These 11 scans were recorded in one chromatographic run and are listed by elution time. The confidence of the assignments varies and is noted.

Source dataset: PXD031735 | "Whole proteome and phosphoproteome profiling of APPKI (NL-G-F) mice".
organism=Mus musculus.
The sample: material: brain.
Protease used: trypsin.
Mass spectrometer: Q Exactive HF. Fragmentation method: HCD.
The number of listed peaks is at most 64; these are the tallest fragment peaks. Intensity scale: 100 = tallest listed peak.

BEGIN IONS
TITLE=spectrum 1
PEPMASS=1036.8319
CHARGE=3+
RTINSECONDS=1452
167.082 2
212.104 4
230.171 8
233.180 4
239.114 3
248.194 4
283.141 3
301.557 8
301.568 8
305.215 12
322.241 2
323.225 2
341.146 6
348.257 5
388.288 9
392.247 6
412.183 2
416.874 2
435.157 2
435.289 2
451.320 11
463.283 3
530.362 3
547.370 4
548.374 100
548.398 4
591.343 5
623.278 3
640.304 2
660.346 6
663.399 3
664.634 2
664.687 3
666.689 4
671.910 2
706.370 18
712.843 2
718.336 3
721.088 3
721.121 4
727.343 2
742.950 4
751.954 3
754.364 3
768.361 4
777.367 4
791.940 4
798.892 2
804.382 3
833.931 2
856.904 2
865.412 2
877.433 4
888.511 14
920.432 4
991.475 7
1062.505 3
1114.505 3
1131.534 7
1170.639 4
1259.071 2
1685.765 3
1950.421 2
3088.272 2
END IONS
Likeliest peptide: (tmtpro)-SAQDGNNAS(ph)PSHTASQPNAPQDPK(tmtpro) isolated at M+1
Reliability: 80%
Other possibilities: (tmtpro)-SAQDGNNASPS(ph)HTASQPNAPQDPK(tmtpro) isolated at M+1 (confidence 10%); (tmtpro)-SAQDGNNASPSHT(ph)ASQPNAPQDPK(tmtpro) isolated at M+1 (confidence 10%)
Protein match: E3 ubiquitin-protein ligase DZIP3 (Dzip3, Q7TPV2)
Fragment matches, taking the likeliest candidate: y1 451.320, y2 548.374, y3 663.399, y5 888.511, y8 1170.639, y21++ 1259.071, b1 392.247, b2 463.283, b3 591.343, b4 706.370, b6 877.433, b7 991.475, b8 1062.505, y2-H2O 530.362, b9-H3PO4 1131.534, b13-H3PO4++ 777.367, b16-H3PO4++ 920.432, a2 435.289, int. PN 212.104, int. HT 239.114, int. PNA 283.141, int. PQD 341.146, int. APQD 412.183, int. PNAPQD 623.278, intact tag 305.215

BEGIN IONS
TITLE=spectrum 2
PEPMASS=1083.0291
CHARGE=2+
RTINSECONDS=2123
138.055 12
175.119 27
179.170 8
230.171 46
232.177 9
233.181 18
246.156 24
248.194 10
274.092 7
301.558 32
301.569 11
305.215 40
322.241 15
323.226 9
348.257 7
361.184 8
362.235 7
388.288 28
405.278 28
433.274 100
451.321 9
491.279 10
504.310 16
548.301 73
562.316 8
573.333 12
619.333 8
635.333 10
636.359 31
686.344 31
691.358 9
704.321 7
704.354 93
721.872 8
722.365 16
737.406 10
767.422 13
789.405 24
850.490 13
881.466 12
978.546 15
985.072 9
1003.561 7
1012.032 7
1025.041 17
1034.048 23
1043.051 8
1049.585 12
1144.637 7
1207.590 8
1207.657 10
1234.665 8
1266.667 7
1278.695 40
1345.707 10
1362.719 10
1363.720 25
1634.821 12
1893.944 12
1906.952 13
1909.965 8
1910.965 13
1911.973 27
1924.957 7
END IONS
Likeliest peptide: (tmtpro)-QAS(ph)TDAGTAGALTPQHVR
Reliability: 75%
Other possibilities: (tmtpro)-QAST(ph)DAGTAGALTPQHVR (confidence 15%)
Protein match: Transcriptional coactivator YAP1 (Yap1, P46938)
Fragment matches, taking the likeliest candidate: y1 175.119, y5 636.359, y6 737.406, y7 850.490, y9 978.546, y10 1049.585, y12 1207.657, y13 1278.695, b1 433.274, b2 504.310, y5-NH3 619.333, y17-H3PO4 1634.821, b3-H3PO4 573.333, b5-H3PO4 789.405, a1 405.278, p-H3PO4++ 1034.048, intact tag 305.215

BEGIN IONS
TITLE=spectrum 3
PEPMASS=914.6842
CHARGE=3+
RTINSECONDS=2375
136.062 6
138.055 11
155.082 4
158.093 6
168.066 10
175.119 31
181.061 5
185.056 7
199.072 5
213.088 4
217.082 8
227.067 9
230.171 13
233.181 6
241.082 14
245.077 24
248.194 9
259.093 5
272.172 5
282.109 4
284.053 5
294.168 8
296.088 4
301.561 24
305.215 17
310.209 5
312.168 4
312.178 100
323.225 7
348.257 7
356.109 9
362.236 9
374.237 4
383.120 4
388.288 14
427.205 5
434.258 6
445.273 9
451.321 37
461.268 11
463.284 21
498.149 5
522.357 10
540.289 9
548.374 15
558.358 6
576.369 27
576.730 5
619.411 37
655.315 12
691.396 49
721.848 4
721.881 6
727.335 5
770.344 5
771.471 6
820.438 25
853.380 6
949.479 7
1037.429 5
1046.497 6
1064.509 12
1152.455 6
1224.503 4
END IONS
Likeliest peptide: (tmtpro)-GTLDEEDEEADS(ph)DT(ph)DDIDHR isolated at M+1
Reliability: 99%
Other possibilities: n/a
Formula: C96[13C]7H160N26[15N]2O55P2 | Protein match: GPN-loop GTPase 1 (Gpn1, Q8VCE2)
Fragment matches: y1 175.119, y2 312.178, y3 427.205, y4 540.289, y5 655.315, y6 770.344, b1 362.236, b2 463.284, b3 576.369, b4 691.396, b5 820.438, b6 949.479, b7 1064.509, y1-NH3 158.093, y2-H2O 294.168, y7-H3PO4 853.380, b2-H2O 445.273, b3-H2O 558.358, b7-H2O 1046.497, a3 548.374, int. DE-CO 217.082, int. DE-H2O 227.067, int. EE-H2O 241.082, int. DE 245.077, int. EE 259.093, intact tag 305.215

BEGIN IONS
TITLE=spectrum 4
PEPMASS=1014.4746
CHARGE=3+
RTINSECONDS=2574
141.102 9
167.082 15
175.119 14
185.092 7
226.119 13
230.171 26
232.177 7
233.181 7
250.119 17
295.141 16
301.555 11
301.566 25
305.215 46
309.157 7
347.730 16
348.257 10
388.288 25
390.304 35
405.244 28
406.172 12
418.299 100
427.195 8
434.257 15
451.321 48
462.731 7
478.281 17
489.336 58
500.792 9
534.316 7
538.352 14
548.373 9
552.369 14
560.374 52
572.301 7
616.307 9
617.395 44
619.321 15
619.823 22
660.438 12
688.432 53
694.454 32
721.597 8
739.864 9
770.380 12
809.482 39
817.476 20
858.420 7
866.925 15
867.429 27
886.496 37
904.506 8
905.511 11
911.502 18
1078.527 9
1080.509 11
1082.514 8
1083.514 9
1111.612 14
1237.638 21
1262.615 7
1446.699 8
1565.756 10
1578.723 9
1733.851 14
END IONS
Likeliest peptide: (tmtpro)-LAAGAES(ph)PQPASGNS(ph)PSEDDRSK(tmtpro) isolated at M+2
Reliability: 65%
Other possibilities: (tmtpro)-LAAGAES(ph)PQPAS(ph)GNSPSEDDRSK(tmtpro) isolated at M+2 (confidence 35%)
Protein match: Protein kinase C epsilon type (Prkce, P16054)
Fragment matches, taking the likeliest candidate: y1 451.321, y2 538.352, y3 694.454, y3++ 347.730, y4 809.482, y4++ 405.244, y8 1237.638, y8++ 619.321, b1 418.299, b2 489.336, b3 560.374, b4 617.395, b5 688.432, b6 817.476, y14-H3PO4++ 866.925, b7-H3PO4 886.496, b9-H3PO4 1111.612, b12-H2O 1446.699, a1 390.304, a5 660.438, int. PS-H2O 167.082, int. PS 185.092, int. PQ 226.119, int. PASGN 427.195, intact tag 305.215, y8++ iso1 619.823, y14-H3PO4++ iso1 867.429

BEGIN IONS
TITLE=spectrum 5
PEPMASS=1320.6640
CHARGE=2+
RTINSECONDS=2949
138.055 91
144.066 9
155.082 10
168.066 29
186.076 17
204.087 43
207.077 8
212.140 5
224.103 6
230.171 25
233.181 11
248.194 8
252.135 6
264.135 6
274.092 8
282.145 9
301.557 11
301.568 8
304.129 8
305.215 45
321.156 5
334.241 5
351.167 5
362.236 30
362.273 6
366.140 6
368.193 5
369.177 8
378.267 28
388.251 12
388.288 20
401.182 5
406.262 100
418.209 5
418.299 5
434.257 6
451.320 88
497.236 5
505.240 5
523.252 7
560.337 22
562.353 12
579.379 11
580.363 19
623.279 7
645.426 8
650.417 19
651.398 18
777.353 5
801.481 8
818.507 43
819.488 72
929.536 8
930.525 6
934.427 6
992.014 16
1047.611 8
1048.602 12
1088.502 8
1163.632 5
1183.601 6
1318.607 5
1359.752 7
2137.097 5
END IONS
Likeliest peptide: (tmtpro)-TPGPPSS(ph)QGSPVDTQPAAQ(deam)K(tmtpro) isolated at M+1
Reliability: 75%
Other possibilities: (tmtpro)-TPGPPSS(ph)QGSPVDTQ(deam)PAAQK(tmtpro) isolated at M+1 (confidence 10%); other (confidence 15%)
Protein match: Synaptojanin-1 (Synj1, Q8CHC4)
Fragment matches, taking the likeliest candidate: y1 451.320, y2 580.363, y3 651.398, y5 819.488, y7 1048.602, y8 1163.632, y10 1359.752, b1 406.262, b3 560.337, y2-H2O 562.353, y6-NH3 930.525, a1 378.267, int. PGP 252.135, int. PPS-H2O 264.135, int. PPS 282.145, int. QPAA 368.193, int. PAAQ(deam) 369.177, intact tag 305.215

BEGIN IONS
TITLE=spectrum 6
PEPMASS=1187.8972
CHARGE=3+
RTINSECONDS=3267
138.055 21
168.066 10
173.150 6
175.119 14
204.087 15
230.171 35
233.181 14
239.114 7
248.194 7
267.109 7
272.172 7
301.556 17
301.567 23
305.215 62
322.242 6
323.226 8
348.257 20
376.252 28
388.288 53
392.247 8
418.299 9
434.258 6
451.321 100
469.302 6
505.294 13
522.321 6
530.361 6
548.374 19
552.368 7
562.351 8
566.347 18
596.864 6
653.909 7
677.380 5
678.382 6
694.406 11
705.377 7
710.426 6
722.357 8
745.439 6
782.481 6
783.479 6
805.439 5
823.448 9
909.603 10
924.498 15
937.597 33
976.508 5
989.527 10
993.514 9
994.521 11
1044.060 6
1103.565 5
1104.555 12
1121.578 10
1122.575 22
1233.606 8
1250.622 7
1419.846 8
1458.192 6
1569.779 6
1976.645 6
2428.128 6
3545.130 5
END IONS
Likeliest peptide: (tmtpro)-AEK(tmtpro)PSALNS(ph)EEETHEQS(ph)TEQDK(tmtpro) isolated at M+2
Reliability: 50%
Other possibilities: (tmtpro)-AEK(tmtpro)PSALNSEEET(ph)HEQS(ph)TEQDK(tmtpro) isolated at M+2 (confidence 45%)
Protein match: SPARC-like protein 1 (Sparcl1, P70663)
Fragment matches, taking the likeliest candidate: y1 451.321, y2 566.347, y3 694.406, y4 823.448, y5 924.498, b1 376.252, b2 505.294, b3 937.597, b3++ 469.302, b6++ 596.864, b8 1419.846, b8++ 710.426, y3-NH3 677.380, y4-H2O 805.439, y6-H3PO4 993.514, y7-H3PO4 1121.578, y8-H3PO4 1250.622, a1 348.257, a3 909.603, intact tag 305.215, y3-NH3 iso1 678.382, y6-H3PO4 iso1 994.521, y7-H3PO4 iso1 1122.575

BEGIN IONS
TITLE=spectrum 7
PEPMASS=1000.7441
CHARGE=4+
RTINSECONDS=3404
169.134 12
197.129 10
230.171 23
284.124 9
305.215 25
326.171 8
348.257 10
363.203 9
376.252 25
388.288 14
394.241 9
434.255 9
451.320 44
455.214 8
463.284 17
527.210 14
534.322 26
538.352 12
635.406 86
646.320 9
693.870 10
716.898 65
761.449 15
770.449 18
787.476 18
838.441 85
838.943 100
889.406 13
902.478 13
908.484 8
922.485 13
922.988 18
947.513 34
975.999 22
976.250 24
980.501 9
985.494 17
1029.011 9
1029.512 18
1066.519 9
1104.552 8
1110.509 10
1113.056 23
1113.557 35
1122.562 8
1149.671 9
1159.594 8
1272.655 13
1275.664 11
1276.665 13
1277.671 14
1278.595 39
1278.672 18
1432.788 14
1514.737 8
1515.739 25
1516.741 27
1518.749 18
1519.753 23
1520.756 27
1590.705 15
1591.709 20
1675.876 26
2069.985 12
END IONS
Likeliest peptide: (tmtpro)-ASAPRPPPAPADGADPAPVEESEARPDGEGS(ph)PSK(tmtpro) isolated at M+2
Reliability: 90%
Other possibilities: n/a
Formula: C155[13C]14H268N43[15N]4O62P | Protein match: Breakpoint cluster region protein (Bcr, Q6PAJ1)
Fragment matches: y1 451.320, y2 538.352, y3 635.406, b1 376.252, b2 463.284, b3 534.322, b5 787.476, b5++ 394.241, b9 1149.671, b12 1432.788, b12++ 716.898, b15 1675.876, b15++ 838.441, b17++ 922.485, y5-H3PO4 761.449, y7-H3PO4 947.513, y9-H3PO4 1159.594, y11-H3PO4++ 693.870, y17-H3PO4++ 1029.011, y19-H3PO4++ 1113.056, b5-NH3 770.449, b6-NH3++ 434.255, a1 348.257, int. PV-CO 169.134, int. PV 197.129, int. PAD 284.124, int. PVE 326.171, int. PPPA 363.203, int. PVEE 455.214, int. PADGAD 527.210, intact tag 305.215, b15++ iso1 838.943, b17++ iso1 922.988, y17-H3PO4++ iso1 1029.512, y19-H3PO4++ iso1 1113.557

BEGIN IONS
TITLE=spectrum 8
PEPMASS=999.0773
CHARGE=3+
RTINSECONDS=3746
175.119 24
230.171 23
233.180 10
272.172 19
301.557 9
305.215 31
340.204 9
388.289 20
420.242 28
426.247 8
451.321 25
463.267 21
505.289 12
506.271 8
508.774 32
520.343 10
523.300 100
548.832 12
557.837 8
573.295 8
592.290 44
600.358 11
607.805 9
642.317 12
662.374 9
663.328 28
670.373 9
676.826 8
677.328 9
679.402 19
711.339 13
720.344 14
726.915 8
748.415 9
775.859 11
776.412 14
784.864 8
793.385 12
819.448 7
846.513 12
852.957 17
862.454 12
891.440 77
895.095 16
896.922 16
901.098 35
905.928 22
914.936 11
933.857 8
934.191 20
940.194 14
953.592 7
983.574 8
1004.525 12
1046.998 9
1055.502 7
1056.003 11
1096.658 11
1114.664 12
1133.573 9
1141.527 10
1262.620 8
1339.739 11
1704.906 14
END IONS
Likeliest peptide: (tmtpro)-DGDALDLEES(ph)SS(ph)S(ph)EHAERPPGPR
Reliability: 40%
Other possibilities: (tmtpro)-DGDALDLEESS(ph)S(ph)S(ph)EHAERPPGPR (confidence 35%); (tmtpro)-DGDALDLEES(ph)S(ph)SS(ph)EHAERPPGPR (confidence 20%)
Protein match: Alpha-2A adrenergic receptor (Adra2a, Q01338)
Fragment matches, taking the likeliest candidate: y1 175.119, y2 272.172, y4 426.247, y5 523.300, y6 679.402, y6++ 340.204, y9++ 508.774, y10++ 573.295, b1 420.242, b3 592.290, b4 663.328, b5 776.412, b6 891.440, b7 1004.525, b8 1133.573, b9 1262.620, y5-NH3 506.271, y6-NH3 662.374, y8-NH3 862.454, y11-H3PO4++ 607.805, a5 748.415, intact tag 305.215

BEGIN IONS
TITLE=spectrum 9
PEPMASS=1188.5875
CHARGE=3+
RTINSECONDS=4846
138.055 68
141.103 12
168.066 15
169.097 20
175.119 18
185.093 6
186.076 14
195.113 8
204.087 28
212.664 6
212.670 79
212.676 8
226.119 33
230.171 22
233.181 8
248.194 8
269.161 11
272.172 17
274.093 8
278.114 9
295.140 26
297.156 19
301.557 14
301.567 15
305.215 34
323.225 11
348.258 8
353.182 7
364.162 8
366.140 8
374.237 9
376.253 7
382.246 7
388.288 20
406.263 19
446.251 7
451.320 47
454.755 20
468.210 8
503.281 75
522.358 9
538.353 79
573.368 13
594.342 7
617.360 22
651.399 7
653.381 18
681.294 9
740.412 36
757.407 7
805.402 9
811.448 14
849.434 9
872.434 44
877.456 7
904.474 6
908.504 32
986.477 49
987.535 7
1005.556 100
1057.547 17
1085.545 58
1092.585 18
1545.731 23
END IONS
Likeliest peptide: (tmtpro)-TSTYDNVPTS(ph)PQSQGNPAGALSPPASDSK(tmtpro) isolated at M+1
Reliability: 75%
Other possibilities: (tmtpro)-TSTYDNVPT(ph)SPQSQGNPAGALSPPASDSK(tmtpro) isolated at M+1 (confidence 10%); (tmtpro)-TSTYDNVPTSPQS(ph)QGNPAGALSPPASDSK(tmtpro) isolated at M+1 (confidence 5%); other (confidence 10%)
Protein match: Rho GTPase-activating protein 25 (Arhgap25, Q8BYW1)
Fragment matches, taking the likeliest candidate: y1 451.320, y2 538.353, y3 653.381, y4 740.412, y5 811.448, y6 908.504, y6++ 454.755, y7 1005.556, y7++ 503.281, y8 1092.585, b1 406.263, b3 594.342, b4 757.407, b5 872.434, b6 986.477, b7 1085.545, a7 1057.547, int. PA-CO 141.103, int. PA 169.097, int. SP 185.093, int. PP 195.113, int. PQ 226.119, int. PAGA 297.156, int. SPPA 353.182, int. PPASD 468.210, intact tag 305.215

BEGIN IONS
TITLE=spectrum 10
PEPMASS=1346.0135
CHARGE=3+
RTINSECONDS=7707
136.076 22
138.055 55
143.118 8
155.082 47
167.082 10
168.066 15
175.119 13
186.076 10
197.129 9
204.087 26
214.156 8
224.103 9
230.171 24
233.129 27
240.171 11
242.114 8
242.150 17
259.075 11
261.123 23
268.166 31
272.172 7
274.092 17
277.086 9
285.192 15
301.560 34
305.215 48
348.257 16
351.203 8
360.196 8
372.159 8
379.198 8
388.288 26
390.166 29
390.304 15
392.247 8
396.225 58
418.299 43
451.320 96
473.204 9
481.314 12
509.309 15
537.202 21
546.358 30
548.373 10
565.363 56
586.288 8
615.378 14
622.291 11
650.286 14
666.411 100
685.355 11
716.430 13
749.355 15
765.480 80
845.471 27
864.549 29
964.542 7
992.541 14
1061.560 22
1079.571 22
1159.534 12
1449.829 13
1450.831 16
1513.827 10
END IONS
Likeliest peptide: (tmtpro)-LQS(ph)TEFSPSGSEAGSPGLQIYPYEM(ox)LVVTNK(tmtpro) isolated at M+2
Reliability: 65%
Other possibilities: (tmtpro)-LQST(ph)EFSPSGSEAGSPGLQIYPYEM(ox)LVVTNK(tmtpro) isolated at M+2 (confidence 25%)
Protein match: Isoform 2 of Dematin (Dmtn, Q9WV69-2)
Fragment matches, taking the likeliest candidate: y1 451.320, y2 565.363, y3 666.411, y4 765.480, y5 864.549, y10 1513.827, b1 418.299, b2 546.358, y10-CH4SO 1449.829, b3-H3PO4 615.378, b4-H3PO4 716.430, b5-H3PO4 845.471, b6-H3PO4 992.541, b7-H3PO4 1079.571, b7-H2O 1159.534, a1 390.304, a3 685.355, int. PG 155.082, int. LQ-CO 214.156, int. PSG-H2O 224.103, int. YP-CO 233.129, int. PSG 242.114, int. LQ 242.150, int. EM(ox)-H2O 259.075, int. YP 261.123, int. PGL 268.166, int. EM(ox) 277.086, int. M(ox)LV 360.196, int. PYE-H2O 372.159, int. PYE 390.166, int. PGLQ 396.225, int. PGLQI 509.309, int. PYEM(ox) 537.202, int. PYEM(ox)L 650.286, int. PYEM(ox)LV 749.355, Imm-Y 136.076, intact tag 305.215, y10-CH4SO iso1 1450.831

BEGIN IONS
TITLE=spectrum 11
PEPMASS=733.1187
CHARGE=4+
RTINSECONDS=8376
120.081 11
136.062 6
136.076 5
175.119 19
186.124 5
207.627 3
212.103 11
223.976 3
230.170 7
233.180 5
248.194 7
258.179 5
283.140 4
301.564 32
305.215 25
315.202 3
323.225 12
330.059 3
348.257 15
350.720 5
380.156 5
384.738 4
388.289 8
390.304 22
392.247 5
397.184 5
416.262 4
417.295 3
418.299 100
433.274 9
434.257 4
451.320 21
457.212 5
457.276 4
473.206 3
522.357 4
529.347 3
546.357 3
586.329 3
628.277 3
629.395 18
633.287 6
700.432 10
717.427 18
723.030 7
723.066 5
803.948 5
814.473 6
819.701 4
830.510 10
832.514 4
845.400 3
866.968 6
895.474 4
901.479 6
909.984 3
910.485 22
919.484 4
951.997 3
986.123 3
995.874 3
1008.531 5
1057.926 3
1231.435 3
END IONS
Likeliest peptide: (tmtpro)-IPNANVS(ph)GSHRGS(ph)VQELSTIQIR isolated at M+2
Reliability: 35%
Other possibilities: (tmtpro)-IPNANVSGS(ph)HRGS(ph)VQELSTIQIR isolated at M+2 (confidence 30%); (tmtpro)-IPNANVS(ph)GS(ph)HRGSVQELSTIQIR isolated at M+2 (confidence 20%)
Protein match: A-type voltage-gated potassium channel KCND2 (Kcnd2, Q9Z0V2)
Fragment matches, taking the likeliest candidate: y1 175.119, y3 416.262, y4 529.347, y6 717.427, y7 830.510, b1 418.299, b3 629.395, b4 700.432, b5 814.473, a1 390.304, int. PNA 283.140, int. PNAN 397.184, intact tag 305.215